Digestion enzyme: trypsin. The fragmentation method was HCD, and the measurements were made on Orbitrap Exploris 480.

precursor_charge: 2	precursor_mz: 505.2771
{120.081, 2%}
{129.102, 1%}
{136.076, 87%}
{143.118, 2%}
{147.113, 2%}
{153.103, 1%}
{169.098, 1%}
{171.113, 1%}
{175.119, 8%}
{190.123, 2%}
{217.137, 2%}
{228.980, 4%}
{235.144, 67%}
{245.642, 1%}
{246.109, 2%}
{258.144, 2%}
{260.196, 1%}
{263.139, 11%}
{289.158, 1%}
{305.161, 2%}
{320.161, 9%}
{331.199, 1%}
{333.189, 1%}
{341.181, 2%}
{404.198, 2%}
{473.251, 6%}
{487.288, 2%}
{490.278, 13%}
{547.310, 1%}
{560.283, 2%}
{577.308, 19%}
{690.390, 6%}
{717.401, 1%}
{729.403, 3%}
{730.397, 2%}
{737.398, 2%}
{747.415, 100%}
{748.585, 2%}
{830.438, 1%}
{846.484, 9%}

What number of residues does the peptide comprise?
9 amino acid residues.

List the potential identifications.
YVGLSPAFR
Probability correct: 99%

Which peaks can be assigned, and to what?
120.081 [F immonium] | 136.076 [Y immonium] | 143.118 [internal GL-CO] | 169.098 [internal PA] | 171.113 [internal GL] | 175.119 [y1] | 235.144 [a2] | 245.642 [y4++] | 258.144 [internal GLS] | 263.139 [b2] | 289.158 [y5++] | 305.161 [y2-NH3] | 320.161 [b3] | 473.251 [y4-NH3] | 490.278 [y4] | 560.283 [y5-NH3] | 577.308 [y5] | 690.390 [y6] | 729.403 [y7-H2O] | 747.415 [y7] | 846.484 [y8]

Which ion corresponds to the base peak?
m/z 747.415: y7, the last 7 residues (GLSPAFR), charge 1+.

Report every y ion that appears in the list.
y1, y4, y5, y6, y7 and y8.

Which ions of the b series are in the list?
b2 and b3.

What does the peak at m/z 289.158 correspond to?
For m/z 289.158, the assignment is y5++: the last 5 residues (SPAFR), charge 2+.